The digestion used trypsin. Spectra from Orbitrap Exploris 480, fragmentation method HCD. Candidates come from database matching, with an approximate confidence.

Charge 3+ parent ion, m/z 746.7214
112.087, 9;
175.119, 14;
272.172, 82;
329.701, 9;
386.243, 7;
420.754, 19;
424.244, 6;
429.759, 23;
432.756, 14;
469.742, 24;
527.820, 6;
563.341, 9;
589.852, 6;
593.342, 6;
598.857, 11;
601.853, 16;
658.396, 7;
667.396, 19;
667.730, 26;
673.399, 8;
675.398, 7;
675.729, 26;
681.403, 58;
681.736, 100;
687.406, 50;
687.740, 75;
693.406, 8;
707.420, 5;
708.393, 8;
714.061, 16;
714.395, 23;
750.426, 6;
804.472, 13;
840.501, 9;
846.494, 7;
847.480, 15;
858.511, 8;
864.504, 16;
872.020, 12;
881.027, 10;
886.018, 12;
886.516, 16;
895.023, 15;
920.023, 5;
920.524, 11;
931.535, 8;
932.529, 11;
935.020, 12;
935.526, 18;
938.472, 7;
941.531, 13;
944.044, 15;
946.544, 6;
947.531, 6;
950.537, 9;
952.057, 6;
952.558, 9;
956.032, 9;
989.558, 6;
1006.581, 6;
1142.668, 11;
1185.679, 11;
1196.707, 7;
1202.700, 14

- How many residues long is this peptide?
  Residues: 16.

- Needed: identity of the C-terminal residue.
  Arginine (R).

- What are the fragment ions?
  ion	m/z
y1 +R	175.119
y2 +P	272.172
y7	864.504
y7^2	432.756
y9 +AA	1006.581
y11 +PV	1202.700
y11^2	601.853
y6-NH3	750.426
y7-H2O	846.494
y7-NH3	847.480
y7-NH3^2	424.244
y9-NH3	989.558
y11-NH3	1185.679
y11-NH3^2	593.342
b3-H3PO4	658.396
b3-H3PO4^2	329.701
b4-H3PO4^2	386.243
b5-H3PO4	938.472
b5-H3PO4^2	469.742
prec-H3PO4^3	714.061
immonium R-NH3	112.087
prec-H3PO4^3 M+1	714.395

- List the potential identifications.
  [TMTpro]-QRS[Phospho]LS[Phospho]PVAAPPLREPR (confident, 99%)

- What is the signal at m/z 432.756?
  The peak at m/z 432.756 is y7^2: the last 7 residues (PPLREPR), charge 2+.

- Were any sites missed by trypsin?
  2, C-terminal to R2 and R13.

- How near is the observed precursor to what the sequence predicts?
  Referenced to the computed m/z of 746.7209, the error is +0.7 ppm.